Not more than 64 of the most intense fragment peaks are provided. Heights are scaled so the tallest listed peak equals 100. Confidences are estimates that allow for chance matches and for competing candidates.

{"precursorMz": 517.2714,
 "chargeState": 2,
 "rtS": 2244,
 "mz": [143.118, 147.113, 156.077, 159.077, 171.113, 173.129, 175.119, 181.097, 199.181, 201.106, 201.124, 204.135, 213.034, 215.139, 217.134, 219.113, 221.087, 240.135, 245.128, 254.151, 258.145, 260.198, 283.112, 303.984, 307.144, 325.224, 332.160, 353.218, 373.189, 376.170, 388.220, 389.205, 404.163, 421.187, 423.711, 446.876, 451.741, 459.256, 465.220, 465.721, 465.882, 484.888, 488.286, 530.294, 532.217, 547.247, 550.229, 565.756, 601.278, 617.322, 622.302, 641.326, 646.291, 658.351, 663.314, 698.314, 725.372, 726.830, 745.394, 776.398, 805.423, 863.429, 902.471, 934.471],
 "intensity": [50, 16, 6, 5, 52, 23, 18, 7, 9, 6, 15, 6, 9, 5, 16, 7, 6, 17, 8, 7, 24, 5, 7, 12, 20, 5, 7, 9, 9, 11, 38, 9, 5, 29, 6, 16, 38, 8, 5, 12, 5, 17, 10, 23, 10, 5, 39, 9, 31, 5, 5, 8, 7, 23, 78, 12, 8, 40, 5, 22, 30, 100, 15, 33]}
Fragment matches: 143.12 -> a2 | 147.11 -> y1 | 159.08 -> internal AS | 171.11 -> b2 | 173.13 -> internal SL-CO | 201.12 -> internal SL | 240.14 -> b3-H2O | 258.15 -> b3 | 307.14 -> y2 | 332.16 -> y5^2+ | 353.22 -> b4-H2O | 404.16 -> y3-NH3 | 421.19 -> y3 | 532.22 -> y4-H2O | 550.23 -> y4 | 646.29 -> y5-NH3 | 663.31 -> y5 | 776.40 -> y6 | 863.43 -> y7 | 934.47 -> y8
Putative peptide: VASLLENC[+57.0215]K (very strong)
Molecular formula: C43H76N12O15S | Explained intensity: 51% | Backbone bonds with an ion: 8 of 8 | Taxon: Bos taurus | Precursor neutral mass: 1032.528 Da

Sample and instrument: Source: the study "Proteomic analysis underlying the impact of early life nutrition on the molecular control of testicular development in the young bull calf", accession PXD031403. This sample is of Bos taurus origin. Testis tissue homogenized, digested with PreOmics iST kit; label-free DDA on Q Exactive HF-X with M-Class UPLC, C18 column, 85 min gradient. Sample details: material: testes parenchyma. Proteins were digested with trypsin. Fragmentation method: HCD.